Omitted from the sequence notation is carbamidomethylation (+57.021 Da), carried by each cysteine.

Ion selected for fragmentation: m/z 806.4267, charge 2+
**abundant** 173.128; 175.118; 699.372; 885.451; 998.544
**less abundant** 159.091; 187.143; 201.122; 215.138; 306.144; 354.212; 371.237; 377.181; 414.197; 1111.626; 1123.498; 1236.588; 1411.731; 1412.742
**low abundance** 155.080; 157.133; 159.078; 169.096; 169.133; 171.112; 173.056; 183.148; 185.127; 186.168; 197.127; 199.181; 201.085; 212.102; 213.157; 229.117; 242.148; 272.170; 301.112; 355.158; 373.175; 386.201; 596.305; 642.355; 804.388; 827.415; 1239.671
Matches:
  TVGDQLLWGAAEPVR (99%)
Chemical formula: C72H114N20O22; Precursor mass error: -1.7 ppm; Cleavages seen: 9 of 14; Measured neutral mass: 1610.839 Da; Peptide ends: one end was not made by the enzyme; Order not shown by the fragments: T1-V2, G3-D4, A10-E12, P13-V14
Labelled peaks: y1 at 175.12, y3 at 371.24, y6 at 642.36, y7 at 699.37, y8 at 885.45, y9 at 998.54, y10 at 1111.63, y11 at 1239.67, y13 at 1411.73, b2 at 201.12, b4 at 373.18, y3-NH3 at 354.21, b4-H2O at 355.16, b6-H2O at 596.31, a2 at 173.13, int(PV-CO) at 169.13, int(GD) at 173.06, int(PV) at 197.13, int(AE) at 201.09, int(QL) at 242.15, int(GDQ) at 301.11, int(GDQL) at 414.20, W immonium at 159.09, y13+i at 1412.74

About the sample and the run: Protein digestion was performed with trypsin. The mass spectrometer was Q Exactive.